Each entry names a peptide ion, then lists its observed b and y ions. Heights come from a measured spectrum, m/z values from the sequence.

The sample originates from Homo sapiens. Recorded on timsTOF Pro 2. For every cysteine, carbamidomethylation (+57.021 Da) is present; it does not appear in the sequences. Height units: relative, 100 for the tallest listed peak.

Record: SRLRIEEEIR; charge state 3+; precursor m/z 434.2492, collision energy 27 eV
288.203	47	y2
357.224	10	b3
378.230	41	b6^2
417.246	22	y3
442.751	35	b7^2
472.762	10	y7^2
507.272	100	b8^2
529.304	42	y8^2
546.288	52	y4

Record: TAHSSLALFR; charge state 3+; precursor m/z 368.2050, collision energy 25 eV
322.187	70	y2
397.183	84	b4
435.271	100	y3
484.215	52	b5
506.309	75	y4

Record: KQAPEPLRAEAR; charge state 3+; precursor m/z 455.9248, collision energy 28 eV
246.156	50	y2
257.161	24	b2
301.672	60	y5^2
328.198	44	b3
406.741	38	y7^2
446.236	26	y4
471.262	37	y8^2
519.788	100	y9^2
554.293	17	b5
555.307	32	y10^2
619.336	28	y11^2
1038.569	10	y9

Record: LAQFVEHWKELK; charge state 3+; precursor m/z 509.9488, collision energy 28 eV
260.197	23	y2
313.187	33	b3
420.740	61	y6^2
485.261	100	y7^2
517.334	34	y4
534.795	37	y8^2
608.330	35	y9^2
672.359	39	y10^2
691.367	43	b11^2
703.414	45	y5
707.878	49	y11^2
969.515	34	y7
1011.505	18	b8
1215.652	21	y9
1268.642	11	b10
1343.711	20	y10

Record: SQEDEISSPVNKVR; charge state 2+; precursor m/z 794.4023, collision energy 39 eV
345.140	30	b3
402.282	61	y3
460.167	71	b4
516.325	13	y4
589.210	28	b5
702.294	9	b6
712.446	57	y6
799.478	9	y7
876.358	25	b8
886.510	100	y8
999.595	21	y9
1128.637	22	y10
1243.664	11	y11
1372.707	12	y12
1413.686	53	b13

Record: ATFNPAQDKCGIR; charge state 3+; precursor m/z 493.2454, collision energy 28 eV
345.224	12	y3
374.692	74	y6^2
438.721	59	y7^2
474.240	75	y8^2
505.255	45	y4
522.766	100	y9^2
579.788	28	y10^2
633.350	41	y5
748.377	26	y6
876.436	52	y7
947.473	23	y8
1044.526	12	y9

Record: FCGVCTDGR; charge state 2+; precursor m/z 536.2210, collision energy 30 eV
232.140	61	y2
308.106	34	b2
347.167	28	y3
365.128	13	b3
448.215	27	y4
464.196	15	b4
608.246	74	y5
707.314	52	y6
764.336	100	y7
924.366	59	y8

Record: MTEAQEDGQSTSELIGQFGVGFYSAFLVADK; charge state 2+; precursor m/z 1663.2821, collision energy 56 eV
545.329	100	y5
805.303	19	b7
1077.415	22	b10
1178.463	34	b11
1217.620	66	y11
1316.688	21	y12
1373.710	19	y13
1394.538	41	b13
1520.778	40	y14
1620.706	43	b15

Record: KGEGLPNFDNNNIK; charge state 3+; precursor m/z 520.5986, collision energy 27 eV
291.666	44	b6^2
372.188	14	b4
485.272	57	b5
488.283	37	y4
538.262	100	y9^2
582.325	15	b6
602.326	85	y5
696.367	34	b7
717.353	76	y6
843.436	29	b8
864.421	57	y7
958.463	43	b9
978.464	53	y8
1072.506	28	b10
1075.517	33	y9
1186.549	37	b11

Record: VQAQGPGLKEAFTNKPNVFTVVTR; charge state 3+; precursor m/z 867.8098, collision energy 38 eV
228.134	38	b2
299.171	42	b3
375.235	44	y3
427.230	17	b4
474.303	72	y4
484.251	61	b5
516.795	73	y9^2
575.351	42	y5
580.843	89	y10^2
637.864	19	y11^2
638.326	58	b7
664.354	75	b13^2
688.388	50	y12^2
722.420	44	y6
751.410	48	b8
785.423	17	b15^2
797.441	44	y14^2
821.488	36	y7
926.010	75	y16^2
935.531	16	y8
982.552	39	y17^2
1011.063	58	y18^2
1032.584	42	y9
1059.589	70	y19^2
1079.584	16	b11
1088.100	81	y20^2
1114.097	61	b21^2
1152.129	17	y21^2
1160.679	36	y10
1187.647	100	y22^2
1226.653	33	b12
1251.677	36	y23^2

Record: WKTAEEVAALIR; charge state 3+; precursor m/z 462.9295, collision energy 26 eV
288.203	17	y2
315.182	7	b2
401.287	23	y3
416.229	3	b3
472.324	44	y4
543.361	100	y5
600.851	7	y11^2
616.309	7	b5
642.430	15	y6
745.352	13	b6
771.472	3	y7
844.420	7	b7
900.515	7	y8
915.457	4	b8